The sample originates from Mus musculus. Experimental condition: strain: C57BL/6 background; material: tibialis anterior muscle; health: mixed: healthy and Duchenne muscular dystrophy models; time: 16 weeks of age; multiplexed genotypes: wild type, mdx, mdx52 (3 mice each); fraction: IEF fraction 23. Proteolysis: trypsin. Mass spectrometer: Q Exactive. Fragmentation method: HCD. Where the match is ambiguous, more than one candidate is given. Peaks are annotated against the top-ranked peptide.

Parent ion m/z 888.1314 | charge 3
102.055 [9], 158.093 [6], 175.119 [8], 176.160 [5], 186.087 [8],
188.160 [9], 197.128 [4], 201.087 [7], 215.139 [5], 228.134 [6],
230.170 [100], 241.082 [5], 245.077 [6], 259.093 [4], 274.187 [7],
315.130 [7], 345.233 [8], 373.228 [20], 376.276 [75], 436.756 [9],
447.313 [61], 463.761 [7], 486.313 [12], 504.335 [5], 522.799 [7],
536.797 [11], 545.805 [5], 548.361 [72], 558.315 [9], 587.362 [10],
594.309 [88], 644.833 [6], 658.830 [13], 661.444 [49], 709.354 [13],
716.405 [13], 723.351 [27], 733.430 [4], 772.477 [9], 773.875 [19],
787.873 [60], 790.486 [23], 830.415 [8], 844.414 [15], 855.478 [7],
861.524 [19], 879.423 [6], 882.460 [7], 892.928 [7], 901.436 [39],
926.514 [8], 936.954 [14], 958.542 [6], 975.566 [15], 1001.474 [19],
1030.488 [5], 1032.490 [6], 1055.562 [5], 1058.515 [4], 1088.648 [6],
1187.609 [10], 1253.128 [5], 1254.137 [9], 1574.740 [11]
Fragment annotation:
230.17  cleaved tag
594.31  b(8)++
376.28  y(1)
548.36  y(3)
447.31  y(2)
787.87  b(11)++
661.44  y(4)
901.44  b(13)++
723.35  b(10)++
790.49  y(5)
373.23  b(1)
1001.47  b(15)++
861.52  y(6)
975.57  y(7)
844.41  b(12)++
936.95  b(14)++
716.41  b(4)
658.83  b(9)++
486.31  b(2)
536.80  b(7)++
1574.74  b(11)
1187.61  b(8)
587.36  b(3)
772.48  y(5)-H2O
436.76  b(5)++
102.06  E immonium
345.23  a(1)
926.51  b(6)-NH3
186.09  int NA
892.93  b(13)-NH3++
463.76  b(6)-NH3++
882.46  prec-NH3+++
201.09  int AE
315.13  int NAE
855.48  b(5)-NH3
228.13  int IN
958.54  y(7)-NH3
158.09  int NA-CO
1088.65  y(8)
245.08  int ED
215.14  int LT
1055.56  b(7)-NH3
241.08  int EE-H2O
197.13  int LT-H2O
259.09  int EE
Proposed peptide: (tmt)-E(me)LTERAEDEEEINAELTAK(tmt) (prob. 90%)
Elemental formula: C107[13C]8H190N26[15N]2O43
Backbone bonds with an ion: 17 of 18
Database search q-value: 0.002
Protein: Myosin-4 (Myh4, Q5SX39)
Taxon: Mus musculus
Precursor neutral mass: 2661.372 Da
Residues whose order the peaks leave open: A6-E7